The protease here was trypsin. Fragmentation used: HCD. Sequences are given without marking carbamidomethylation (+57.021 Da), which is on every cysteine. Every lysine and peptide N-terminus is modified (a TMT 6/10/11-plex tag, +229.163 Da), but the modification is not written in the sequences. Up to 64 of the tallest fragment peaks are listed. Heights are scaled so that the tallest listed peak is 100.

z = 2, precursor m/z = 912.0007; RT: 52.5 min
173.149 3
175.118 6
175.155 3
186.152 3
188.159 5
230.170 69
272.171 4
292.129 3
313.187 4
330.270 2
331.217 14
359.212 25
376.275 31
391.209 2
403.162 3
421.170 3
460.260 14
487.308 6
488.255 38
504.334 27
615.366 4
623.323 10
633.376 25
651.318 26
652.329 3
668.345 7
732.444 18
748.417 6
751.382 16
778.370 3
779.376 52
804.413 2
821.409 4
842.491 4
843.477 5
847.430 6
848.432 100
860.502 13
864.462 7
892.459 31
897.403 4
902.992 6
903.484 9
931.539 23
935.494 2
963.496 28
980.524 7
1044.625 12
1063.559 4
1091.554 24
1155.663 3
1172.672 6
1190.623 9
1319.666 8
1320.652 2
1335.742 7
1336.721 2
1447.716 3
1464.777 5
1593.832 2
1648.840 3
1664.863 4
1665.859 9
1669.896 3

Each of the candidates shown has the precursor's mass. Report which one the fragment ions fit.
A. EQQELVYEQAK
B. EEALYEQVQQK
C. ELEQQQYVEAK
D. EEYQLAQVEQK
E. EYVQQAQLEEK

Selected: D, EEYQLAQVEQK. Matches (b and y ions) = 5 for A, 8 for B, 4 for C, 20 for D and 4 for E.

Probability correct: 99%
Assignments:
cleaved tag: 230.17
internal YQ: 292.13
internal QLA: 313.19
a1: 331.22
b1: 359.21
y1: 376.28
internal EYQ-H2O: 403.16
internal EYQ: 421.17
a2: 460.26
y2-NH3: 487.31
b2: 488.26
y2: 504.33
y3-H2O: 615.37
a3: 623.32
y3: 633.38
b3: 651.32
y4: 732.44
a4: 751.38
b4: 779.38
y5-H2O: 842.49
y5-NH3: 843.48
y5: 860.50
a5: 864.46
b5: 892.46
prec-H2O^2: 902.99
prec-NH3^2: 903.48
y6: 931.54
b6: 963.50
y7: 1044.63
a7: 1063.56
b7: 1091.55
y8-NH3: 1155.66
y8: 1172.67
b8: 1190.62
b9: 1319.67
y9: 1335.74
b10: 1447.72
y10: 1464.78